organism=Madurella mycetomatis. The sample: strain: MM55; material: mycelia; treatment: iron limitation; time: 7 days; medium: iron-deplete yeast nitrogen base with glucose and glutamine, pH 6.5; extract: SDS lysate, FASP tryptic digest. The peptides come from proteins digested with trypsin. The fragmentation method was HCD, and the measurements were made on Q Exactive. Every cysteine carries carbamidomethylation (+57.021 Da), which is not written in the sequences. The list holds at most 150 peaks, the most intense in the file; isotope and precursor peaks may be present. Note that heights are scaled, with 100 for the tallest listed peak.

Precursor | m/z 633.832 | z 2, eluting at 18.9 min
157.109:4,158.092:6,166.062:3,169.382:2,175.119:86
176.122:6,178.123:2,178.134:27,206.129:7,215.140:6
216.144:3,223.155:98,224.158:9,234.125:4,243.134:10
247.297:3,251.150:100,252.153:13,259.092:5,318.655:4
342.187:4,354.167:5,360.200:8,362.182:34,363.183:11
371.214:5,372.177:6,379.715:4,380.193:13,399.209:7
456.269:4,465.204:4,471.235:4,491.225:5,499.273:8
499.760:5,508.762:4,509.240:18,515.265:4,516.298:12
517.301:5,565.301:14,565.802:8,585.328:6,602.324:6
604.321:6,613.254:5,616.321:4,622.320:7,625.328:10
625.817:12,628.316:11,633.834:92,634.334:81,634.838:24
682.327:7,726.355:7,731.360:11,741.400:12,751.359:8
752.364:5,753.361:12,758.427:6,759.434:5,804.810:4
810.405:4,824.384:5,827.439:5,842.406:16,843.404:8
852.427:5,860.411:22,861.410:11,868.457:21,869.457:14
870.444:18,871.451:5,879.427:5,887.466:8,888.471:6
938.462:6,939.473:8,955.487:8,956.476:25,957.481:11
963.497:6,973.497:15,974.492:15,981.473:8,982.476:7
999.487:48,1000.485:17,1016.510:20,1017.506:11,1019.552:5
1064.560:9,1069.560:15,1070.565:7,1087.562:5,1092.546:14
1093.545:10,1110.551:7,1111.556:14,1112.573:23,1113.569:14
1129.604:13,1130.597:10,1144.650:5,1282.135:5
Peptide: HLEELEQGRR [secure, 99%]
PTMs: none; Molecular formula: C52H87N19O18; Matched intensity: 69%; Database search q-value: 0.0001; Protein: Glucose-6-phosphate 1-dehydrogenase (MMYC01_200563, A0A175WGN5); Residues: 109-118; Neutral mass: 1265.649 Da; Stretches of unproven order: G8-R9
Labelled peaks: 175.119 [y1 +R] | 516.298 [y4 +QGR] | 758.427 [y6 +LE] | 379.715 [y6^2+] | 887.466 [y7 +E] | 1016.510 [y8 +E] | 508.762 [y8^2+] | 1129.604 [y9 +L] | 565.301 [y9^2+] | 251.150 [b2 +HL] | 380.193 [b3 +E] | 509.240 [b4 +E] | 622.320 [b5 +L] | 751.359 [b6 +E] | 879.427 [b7 +Q] | 1092.546 [b9 +GR] | 157.109 [y1-H2O] | 158.092 [y1-NH3] | 371.214 [y3-NH3] | 499.273 [y4-NH3] | 628.316 [y5-NH3] | 741.400 [y6-NH3] | 870.444 [y7-NH3] | 999.487 [y8-NH3] | 499.760 [y8-H2O^2+] | 1112.573 [y9-NH3] | 362.182 [b3-H2O] | 491.225 [b4-H2O] | 604.321 [b5-H2O] | 223.155 [a2] | 625.328 [p-NH3^2+] | 633.834 [p^2+] | 215.140 [internal LE-CO] | 243.134 [internal LE] | 259.092 [internal EE] | 342.187 [internal QGR] | 354.167 [internal LEE-H2O] | 372.177 [internal LEE] | 471.235 [internal EQGR] | 176.122 [y1 M+1] | 224.158 [a2 M+1] | 252.153 [b2 M+1] | 363.183 [b3-H2O M+1] | 517.301 [y4 M+1] | 565.802 [y9^2+ M+1] | 634.334 [p^2+ M+1] | 634.838 [p^2+ M+2] | 752.364 [b6 M+1] | 759.434 [y6 M+1] | 871.451 [y7-NH3 M+1] | 888.471 [y7 M+1] | 1000.485 [y8-NH3 M+1] | 1017.506 [y8 M+1] | 1093.545 [b9 M+1] | 1113.569 [y9-NH3 M+1] | 1130.597 [y9 M+1]